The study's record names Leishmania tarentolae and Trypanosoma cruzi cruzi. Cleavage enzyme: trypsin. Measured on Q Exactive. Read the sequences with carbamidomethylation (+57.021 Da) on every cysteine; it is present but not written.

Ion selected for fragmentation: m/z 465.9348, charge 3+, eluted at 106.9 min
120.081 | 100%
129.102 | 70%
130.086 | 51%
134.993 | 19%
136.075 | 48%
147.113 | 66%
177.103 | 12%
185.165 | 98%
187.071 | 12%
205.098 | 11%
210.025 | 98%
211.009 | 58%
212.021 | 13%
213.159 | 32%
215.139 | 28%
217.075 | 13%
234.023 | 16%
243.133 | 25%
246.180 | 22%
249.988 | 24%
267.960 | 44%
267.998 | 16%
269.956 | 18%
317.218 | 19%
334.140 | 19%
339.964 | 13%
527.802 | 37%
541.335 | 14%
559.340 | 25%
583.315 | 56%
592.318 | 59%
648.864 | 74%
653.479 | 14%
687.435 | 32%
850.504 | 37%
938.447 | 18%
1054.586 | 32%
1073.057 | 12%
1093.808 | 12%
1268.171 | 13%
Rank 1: VLEGFYKELAVK
Assignment confidence: very strong, 99%
Alternatives: none close
Modified residues: none
Chemical formula: C67H106N14O18
Calculated monoisotopic mass: 1394.7810 Da
Share of listed intensity explained: 71%
Cleavages seen: 9 of 11
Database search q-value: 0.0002
Observed mass: 1394.783 Da
Labelled peaks: 147.113 y1; 246.180 y2; 317.218 y3; 559.340 y5; 687.435 y6; 850.504 y7; 1054.586 y9; 527.802 y9 2+; 592.318 y10 2+; 648.864 y11 2+; 213.159 b2; 129.102 y1-H2O; 130.086 y1-NH3; 541.335 y5-H2O; 583.315 y10-H2O 2+; 185.165 a2; 177.103 int GF-CO; 187.071 int EG; 205.098 int GF; 215.139 int LE-CO; 243.133 int LE; 334.140 int EGF; 120.081 imm. F; 136.075 imm. Y